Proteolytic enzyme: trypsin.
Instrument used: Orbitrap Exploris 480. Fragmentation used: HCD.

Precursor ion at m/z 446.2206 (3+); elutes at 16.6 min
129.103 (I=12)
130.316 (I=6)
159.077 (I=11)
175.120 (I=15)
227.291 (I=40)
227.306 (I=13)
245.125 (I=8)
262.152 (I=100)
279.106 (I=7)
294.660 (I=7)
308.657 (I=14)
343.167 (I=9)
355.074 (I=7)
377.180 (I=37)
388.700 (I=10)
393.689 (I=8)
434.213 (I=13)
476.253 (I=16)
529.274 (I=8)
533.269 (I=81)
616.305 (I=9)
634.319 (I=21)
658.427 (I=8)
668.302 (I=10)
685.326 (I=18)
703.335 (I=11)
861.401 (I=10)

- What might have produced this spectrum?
  KRDESSTGVDSR, 0.99

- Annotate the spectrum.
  [(159.077, "int(TG)"), (175.120, "y1"), (245.125, "y2-NH3"), (262.152, "y2"), (308.657, "b5++"), (343.167, "b6-H2O++"), (377.180, "y3"), (393.689, "b7-H2O++"), (476.253, "y4"), (529.274, "b4"), (533.269, "y5"), (616.305, "b5"), (634.319, "y6"), (685.326, "b6-H2O"), (703.335, "b6"), (861.401, "b8")]